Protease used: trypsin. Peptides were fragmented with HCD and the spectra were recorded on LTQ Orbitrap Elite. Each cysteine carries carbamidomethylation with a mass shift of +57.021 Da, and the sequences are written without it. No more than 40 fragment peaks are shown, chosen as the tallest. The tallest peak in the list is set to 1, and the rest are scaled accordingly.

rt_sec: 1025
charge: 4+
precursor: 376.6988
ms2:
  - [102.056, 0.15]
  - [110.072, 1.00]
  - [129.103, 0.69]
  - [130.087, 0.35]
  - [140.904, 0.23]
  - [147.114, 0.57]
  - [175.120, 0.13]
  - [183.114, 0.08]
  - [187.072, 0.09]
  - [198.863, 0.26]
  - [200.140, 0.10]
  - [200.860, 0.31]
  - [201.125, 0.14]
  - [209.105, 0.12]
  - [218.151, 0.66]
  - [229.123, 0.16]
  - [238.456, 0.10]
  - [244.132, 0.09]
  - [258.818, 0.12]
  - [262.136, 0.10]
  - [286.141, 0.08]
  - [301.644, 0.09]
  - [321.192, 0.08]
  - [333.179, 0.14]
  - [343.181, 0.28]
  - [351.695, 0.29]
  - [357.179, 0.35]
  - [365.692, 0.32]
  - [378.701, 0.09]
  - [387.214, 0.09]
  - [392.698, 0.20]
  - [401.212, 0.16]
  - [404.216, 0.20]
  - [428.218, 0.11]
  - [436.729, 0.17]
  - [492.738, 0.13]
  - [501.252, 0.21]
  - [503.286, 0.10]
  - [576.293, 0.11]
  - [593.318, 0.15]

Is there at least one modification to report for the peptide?
None to report.

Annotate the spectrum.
{"y1": 147.114, "y2": 218.151, "y3": 333.179, "y4": 404.216, "y5": 503.286, "b7": 593.318, "b8^2": 365.692, "b8^3": 244.132, "b9^2": 401.212, "b10^2": 436.729, "b11^2": 501.252, "y1-H2O": 129.103, "y1-NH3": 130.087, "y2-H2O": 200.140, "y2-NH3": 201.125, "y7-H2O^2": 343.181, "y8-H2O^2": 378.701, "b7-NH3": 576.293, "b8-NH3^2": 357.179, "b9-NH3^2": 392.698, "b10-NH3^2": 428.218, "b11-NH3^2": 492.738, "int AD": 187.072, "int AH": 209.105, "int VAD": 286.141, "imm(E)": 102.056, "imm(H)": 110.072}

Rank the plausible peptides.
KGGAHAAHAAEVADAK
P(correct): 0.99

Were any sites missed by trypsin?
Missed after K1; count 1.